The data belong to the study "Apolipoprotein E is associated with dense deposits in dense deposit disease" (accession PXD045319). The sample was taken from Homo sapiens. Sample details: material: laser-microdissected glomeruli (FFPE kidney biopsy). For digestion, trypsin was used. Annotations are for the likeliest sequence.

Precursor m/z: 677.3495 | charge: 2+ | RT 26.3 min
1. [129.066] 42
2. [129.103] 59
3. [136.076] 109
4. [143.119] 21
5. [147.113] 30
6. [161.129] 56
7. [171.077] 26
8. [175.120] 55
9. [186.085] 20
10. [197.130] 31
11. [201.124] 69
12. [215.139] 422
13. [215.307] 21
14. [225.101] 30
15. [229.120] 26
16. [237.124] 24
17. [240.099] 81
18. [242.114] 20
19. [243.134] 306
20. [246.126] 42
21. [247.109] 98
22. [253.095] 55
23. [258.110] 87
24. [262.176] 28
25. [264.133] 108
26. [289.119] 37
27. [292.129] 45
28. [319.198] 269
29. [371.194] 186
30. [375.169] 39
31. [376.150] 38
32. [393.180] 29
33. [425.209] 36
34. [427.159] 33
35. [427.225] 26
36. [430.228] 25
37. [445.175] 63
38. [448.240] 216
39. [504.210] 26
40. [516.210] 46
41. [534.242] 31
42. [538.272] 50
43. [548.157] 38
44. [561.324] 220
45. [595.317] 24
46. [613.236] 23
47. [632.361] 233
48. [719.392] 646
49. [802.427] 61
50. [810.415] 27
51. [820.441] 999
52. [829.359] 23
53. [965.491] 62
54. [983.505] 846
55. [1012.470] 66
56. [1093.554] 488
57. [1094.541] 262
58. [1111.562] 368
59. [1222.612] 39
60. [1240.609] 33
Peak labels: no assignments
Rank 1: no reliable match
Observed mass: 1352.684 Da